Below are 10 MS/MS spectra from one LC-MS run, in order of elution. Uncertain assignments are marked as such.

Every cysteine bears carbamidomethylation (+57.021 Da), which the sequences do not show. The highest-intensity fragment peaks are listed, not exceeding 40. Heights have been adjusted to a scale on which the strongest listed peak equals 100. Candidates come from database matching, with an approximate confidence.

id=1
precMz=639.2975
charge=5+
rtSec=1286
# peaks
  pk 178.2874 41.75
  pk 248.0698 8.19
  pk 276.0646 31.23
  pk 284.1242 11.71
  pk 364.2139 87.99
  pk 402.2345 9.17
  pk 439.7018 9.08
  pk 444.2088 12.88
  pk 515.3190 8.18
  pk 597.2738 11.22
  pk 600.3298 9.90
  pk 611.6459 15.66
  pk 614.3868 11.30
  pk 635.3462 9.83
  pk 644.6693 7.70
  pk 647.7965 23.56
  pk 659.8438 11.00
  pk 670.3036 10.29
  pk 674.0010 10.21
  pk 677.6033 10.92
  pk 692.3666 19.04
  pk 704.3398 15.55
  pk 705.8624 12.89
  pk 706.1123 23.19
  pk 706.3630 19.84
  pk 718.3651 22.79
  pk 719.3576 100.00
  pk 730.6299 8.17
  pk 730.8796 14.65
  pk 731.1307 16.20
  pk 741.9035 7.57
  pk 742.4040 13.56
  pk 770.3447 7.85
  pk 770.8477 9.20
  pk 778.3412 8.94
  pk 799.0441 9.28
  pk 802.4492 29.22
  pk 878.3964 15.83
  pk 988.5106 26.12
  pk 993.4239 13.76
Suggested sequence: AEKDPEEGGMRPNQM[Oxidation]VLTSIDCPTCGRK, low / AEKDPEEGGM[Oxidation]RPNQMVLTSIDCPTCGRK, very low
Fragment annotation (first sequence):
  647.80 y11^2
  718.37 y6
  878.40 y7
  704.34 y12^2
  993.42 y8
  444.21 b4
  597.27 y10^2
  670.30 b6
  770.85 b14^2 isotope
  439.70 y7^2
  770.34 b14^2

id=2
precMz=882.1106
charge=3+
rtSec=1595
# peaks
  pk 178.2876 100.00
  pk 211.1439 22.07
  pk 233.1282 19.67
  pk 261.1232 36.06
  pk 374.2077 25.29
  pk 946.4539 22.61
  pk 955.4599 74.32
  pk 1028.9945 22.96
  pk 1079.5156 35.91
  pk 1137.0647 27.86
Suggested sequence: LPYITFPEGSEEHTYLHAQRQK, low
Fragment annotation:
  955.46 y16^2
  261.12 internal PY
  1079.52 y18^2
  374.21 b3
  1028.99 y17^2
  946.45 y16-18^2
  211.14 b2
  233.13 internal PY-28

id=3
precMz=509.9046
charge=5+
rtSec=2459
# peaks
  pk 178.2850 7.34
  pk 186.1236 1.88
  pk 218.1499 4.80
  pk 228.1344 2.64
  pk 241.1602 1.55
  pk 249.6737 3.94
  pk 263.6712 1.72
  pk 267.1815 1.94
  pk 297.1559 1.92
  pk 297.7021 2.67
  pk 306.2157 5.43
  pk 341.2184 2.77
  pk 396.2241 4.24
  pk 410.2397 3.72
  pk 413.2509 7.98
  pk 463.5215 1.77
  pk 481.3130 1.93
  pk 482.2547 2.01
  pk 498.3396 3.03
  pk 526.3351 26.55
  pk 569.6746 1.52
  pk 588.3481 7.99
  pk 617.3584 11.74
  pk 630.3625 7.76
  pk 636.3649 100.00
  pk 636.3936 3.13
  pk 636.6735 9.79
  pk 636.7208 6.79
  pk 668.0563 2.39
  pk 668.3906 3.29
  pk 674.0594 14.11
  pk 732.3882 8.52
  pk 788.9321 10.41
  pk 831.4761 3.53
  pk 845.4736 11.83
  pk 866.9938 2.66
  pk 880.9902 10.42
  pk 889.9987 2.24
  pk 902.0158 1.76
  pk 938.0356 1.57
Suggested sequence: GKVQLLGSGSILRHVREAAEILAK, fairly high
Intensity explained: 61%; Bond coverage: 7 of 23
Fragment annotation:
  636.36 y18^3
  526.34 b5
  674.06 y19^3
  617.36 y17^3
  588.35 y16^3
  413.25 b4
  218.15 y2
  396.22 b4-17
  498.34 a5
  341.22 internal VQL
  228.13 internal VQ
  267.18 b3-18
  186.12 b2
  263.67 b5^2

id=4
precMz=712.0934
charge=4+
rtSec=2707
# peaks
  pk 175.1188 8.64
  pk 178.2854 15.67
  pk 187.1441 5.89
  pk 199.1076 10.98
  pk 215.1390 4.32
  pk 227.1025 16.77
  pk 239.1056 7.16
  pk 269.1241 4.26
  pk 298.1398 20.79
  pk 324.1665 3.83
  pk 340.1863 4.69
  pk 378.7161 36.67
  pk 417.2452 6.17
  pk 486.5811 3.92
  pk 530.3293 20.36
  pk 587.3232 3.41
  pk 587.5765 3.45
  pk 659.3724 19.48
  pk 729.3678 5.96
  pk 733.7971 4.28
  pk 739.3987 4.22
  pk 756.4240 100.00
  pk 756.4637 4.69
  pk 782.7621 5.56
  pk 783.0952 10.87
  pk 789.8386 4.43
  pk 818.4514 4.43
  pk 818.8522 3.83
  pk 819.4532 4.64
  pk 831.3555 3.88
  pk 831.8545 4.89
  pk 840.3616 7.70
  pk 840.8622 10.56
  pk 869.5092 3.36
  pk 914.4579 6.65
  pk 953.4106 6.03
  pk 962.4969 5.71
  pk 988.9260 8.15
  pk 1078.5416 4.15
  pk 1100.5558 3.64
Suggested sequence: GPNMM[Oxidation]IDEDTHAHLTPEAIPELLER, low / GPNM[Oxidation]MIDEDTHAHLTPEAIPELLER, very low
Fragment annotation (first sequence):
  756.42 y6
  378.72 y6^2
  298.14 internal PEA
  530.33 y4
  659.37 y5
  227.10 internal PE
  199.11 internal TP
  840.86 b15^2 isotope
  175.12 y1
  988.93 b18^2
  840.36 b15^2
  417.25 y3
  953.41 b17^2
  729.37 y19^3
  187.14 internal LT-28
  962.50 y17-18^2
  831.85 b15-17^2
  340.19 internal IPE
  789.84 b14^2
  215.14 internal LT
  269.12 b3
  739.40 y6-17
  831.36 b15-18^2
  869.51 y7

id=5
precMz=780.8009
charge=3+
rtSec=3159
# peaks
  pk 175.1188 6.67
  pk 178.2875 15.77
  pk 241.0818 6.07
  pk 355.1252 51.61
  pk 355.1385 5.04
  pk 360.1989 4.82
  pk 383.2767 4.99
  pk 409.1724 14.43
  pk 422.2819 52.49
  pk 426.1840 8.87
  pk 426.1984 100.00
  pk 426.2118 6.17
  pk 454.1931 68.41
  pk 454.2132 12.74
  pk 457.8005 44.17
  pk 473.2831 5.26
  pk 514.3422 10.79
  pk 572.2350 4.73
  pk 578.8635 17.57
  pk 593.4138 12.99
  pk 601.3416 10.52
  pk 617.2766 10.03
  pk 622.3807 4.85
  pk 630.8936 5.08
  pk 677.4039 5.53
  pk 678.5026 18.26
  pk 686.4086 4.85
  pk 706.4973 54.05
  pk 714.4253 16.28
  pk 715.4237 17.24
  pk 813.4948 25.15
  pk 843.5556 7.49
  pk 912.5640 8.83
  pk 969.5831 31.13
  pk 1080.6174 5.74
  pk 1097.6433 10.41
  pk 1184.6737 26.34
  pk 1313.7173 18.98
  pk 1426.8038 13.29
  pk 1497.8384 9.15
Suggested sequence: RLLPLIHALESQGVVIQLANR, high
Intensity explained: 57%; Bond coverage: 16 of 20
Fragment annotation:
  706.50 b6
  422.28 b7^2
  457.80 b8^2
  969.58 y9
  1184.67 y11
  813.49 y7
  1313.72 y12
  678.50 a6
  578.86 b10^2
  714.43 y6
  1426.80 y13
  593.41 b5
  514.34 b9^2
  601.34 y5
  1097.64 y10
  1497.84 y14
  912.56 y8
  843.56 b7
  175.12 y1
  1080.62 y10-17
  677.40 b12-18^2
  473.28 y4
  383.28 b3
  622.38 b11^2
  686.41 b12^2
  360.20 y3

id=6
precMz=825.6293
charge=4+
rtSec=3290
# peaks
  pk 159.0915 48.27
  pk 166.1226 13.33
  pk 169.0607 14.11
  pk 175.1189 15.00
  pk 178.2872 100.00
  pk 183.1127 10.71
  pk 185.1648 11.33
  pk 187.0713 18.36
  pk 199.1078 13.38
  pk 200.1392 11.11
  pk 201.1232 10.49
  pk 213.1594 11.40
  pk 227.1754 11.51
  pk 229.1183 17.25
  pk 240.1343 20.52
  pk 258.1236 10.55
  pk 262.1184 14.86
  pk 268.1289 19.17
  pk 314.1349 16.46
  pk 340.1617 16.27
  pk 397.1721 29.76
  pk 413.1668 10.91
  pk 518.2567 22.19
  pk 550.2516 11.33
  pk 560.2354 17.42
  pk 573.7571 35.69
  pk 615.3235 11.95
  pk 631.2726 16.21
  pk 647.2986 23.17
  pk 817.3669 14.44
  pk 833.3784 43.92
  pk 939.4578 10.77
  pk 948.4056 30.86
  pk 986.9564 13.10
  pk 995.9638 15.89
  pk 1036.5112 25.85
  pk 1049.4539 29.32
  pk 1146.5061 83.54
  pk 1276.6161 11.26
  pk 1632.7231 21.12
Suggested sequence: EGVEYAWFNNVETKPGQGFPTDWENQEK, fairly high
Intensity explained: 66%; Bond coverage: 9 of 27
Fragment annotation:
  1146.51 y9
  159.09 Imm-W
  833.38 y6
  573.76 y9^2
  948.41 y7
  397.17 b4-18
  1049.45 y8
  647.30 y5
  518.26 y4
  1632.72 y14
  268.13 b3-18
  187.07 b2
  560.24 b5-18
  229.12 internal VE
  314.13 internal PTD
  340.16 internal PGQG
  631.27 b6-18
  995.96 y17^2
  262.12 internal FN
  169.06 b2-18
  199.11 internal PT
  986.96 y17-18^2
  258.12 internal AW
  201.12 internal VE-28

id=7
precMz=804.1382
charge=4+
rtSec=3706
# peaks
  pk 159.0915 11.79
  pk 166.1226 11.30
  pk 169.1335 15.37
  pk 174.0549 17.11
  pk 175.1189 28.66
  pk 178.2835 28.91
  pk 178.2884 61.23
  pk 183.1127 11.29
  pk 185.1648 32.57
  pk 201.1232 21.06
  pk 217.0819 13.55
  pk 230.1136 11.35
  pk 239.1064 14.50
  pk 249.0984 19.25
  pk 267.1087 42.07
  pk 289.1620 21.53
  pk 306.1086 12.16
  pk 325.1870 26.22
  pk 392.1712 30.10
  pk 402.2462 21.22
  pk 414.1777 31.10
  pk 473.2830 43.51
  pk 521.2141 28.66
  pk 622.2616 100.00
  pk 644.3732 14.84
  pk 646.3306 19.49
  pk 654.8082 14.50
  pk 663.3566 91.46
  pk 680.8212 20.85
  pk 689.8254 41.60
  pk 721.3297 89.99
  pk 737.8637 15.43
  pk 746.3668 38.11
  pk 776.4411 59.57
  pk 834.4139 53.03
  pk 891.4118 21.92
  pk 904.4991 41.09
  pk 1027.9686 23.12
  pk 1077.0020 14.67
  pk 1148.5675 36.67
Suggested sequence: AGVPVQDMEMWQFHPTGIAGAGVLVTEGCR, fairly high
Intensity explained: 31%; Bond coverage: 8 of 29
Fragment annotation:
  622.26 y5
  721.33 y6
  834.41 y7
  392.17 y3
  175.12 y1
  521.21 y4
  325.19 b4
  1077.00 b20^2
  159.09 Imm-W

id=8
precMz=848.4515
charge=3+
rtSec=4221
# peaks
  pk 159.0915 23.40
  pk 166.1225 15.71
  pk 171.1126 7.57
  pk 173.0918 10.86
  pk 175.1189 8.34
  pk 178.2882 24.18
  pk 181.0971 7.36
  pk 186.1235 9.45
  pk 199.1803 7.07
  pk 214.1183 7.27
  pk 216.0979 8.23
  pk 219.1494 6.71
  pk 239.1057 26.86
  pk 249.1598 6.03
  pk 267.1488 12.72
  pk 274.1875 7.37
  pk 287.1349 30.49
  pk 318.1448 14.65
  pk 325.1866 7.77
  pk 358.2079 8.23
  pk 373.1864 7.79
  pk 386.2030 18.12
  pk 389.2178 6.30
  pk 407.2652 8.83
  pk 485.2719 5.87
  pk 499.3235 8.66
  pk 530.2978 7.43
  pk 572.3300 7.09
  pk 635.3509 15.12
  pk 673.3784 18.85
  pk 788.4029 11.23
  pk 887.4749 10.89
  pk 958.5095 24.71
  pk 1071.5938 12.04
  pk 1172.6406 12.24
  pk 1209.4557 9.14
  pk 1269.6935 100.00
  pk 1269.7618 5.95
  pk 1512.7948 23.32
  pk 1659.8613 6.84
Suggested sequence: TANVVLNTAFGWPTIAVDTHIFR, high
Intensity explained: 67%; Bond coverage: 15 of 22
Fragment annotation:
  1269.69 y11
  287.13 b3
  958.51 y8
  159.09 Imm-W
  1512.79 y13
  673.38 y5
  386.20 b4
  635.35 y11^2
  1172.64 y10
  1071.59 y9
  788.40 y6
  887.47 y7
  173.09 b2
  186.12 internal NV-28
  175.12 y1
  216.10 internal NT
  358.21 a4
  171.11 internal AV
  214.12 internal NV
  572.33 y4
  1659.86 y14
  485.27 b5

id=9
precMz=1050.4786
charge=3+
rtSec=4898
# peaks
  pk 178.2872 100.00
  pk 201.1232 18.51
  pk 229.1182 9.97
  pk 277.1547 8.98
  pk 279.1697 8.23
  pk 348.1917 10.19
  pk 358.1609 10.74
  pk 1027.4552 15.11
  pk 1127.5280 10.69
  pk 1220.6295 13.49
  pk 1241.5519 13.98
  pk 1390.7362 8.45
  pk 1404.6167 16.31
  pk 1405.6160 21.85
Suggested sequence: DLELGGHMASFQSSATIYDVCFNHFFR, low
Fragment annotation:
  1405.62 b25-18^2
  201.12 a2
  1404.62 y10
  1027.46 y7
  1241.55 y9
  358.16 b3
  229.12 b2

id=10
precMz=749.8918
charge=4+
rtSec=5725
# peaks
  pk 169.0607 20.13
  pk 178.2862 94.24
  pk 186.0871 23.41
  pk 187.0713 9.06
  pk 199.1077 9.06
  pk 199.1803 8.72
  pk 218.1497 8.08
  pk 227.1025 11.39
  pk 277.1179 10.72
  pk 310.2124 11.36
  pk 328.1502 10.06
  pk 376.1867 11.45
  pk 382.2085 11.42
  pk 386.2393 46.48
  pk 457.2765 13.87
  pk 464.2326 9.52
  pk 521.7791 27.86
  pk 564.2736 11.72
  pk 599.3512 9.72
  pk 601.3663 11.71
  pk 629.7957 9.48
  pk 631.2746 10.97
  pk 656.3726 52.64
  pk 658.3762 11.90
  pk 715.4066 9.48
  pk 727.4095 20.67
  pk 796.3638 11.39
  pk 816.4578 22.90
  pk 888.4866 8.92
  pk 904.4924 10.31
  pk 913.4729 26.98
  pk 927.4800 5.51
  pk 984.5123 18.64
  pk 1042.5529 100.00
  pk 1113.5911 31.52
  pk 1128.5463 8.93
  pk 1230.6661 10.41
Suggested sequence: GQPMLNTAIDAAEMILTLAPETNGQVAVK, low
Fragment annotation:
  1042.55 y10
  1113.59 y11
  521.78 y10^2
  186.09 b2
  816.46 y8
  169.06 b2-17
  601.37 y6
  796.36 b8-17
  328.15 internal PET
  715.41 y7
  927.48 y9-18

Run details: The sample was sourced from Escherichia coli. The study develops and validates false-discovery-rate estimation for protein-protein interactions identified by crosslinking mass spectrometry in E. coli. In this dataset, complexes affinity-purified from E. coli K12 strains with endogenously SPA-tagged RpoB, NusG or YacL were crosslinked with the photoactivatable crosslinker sulfo-SDA. Crosslinked peptides were separated by size exclusion and acquired per fraction in duplicate injections to map the binding site of YacL on RNA polymerase. Digestion enzyme: trypsin. Source instrument: Orbitrap Fusion Lumos.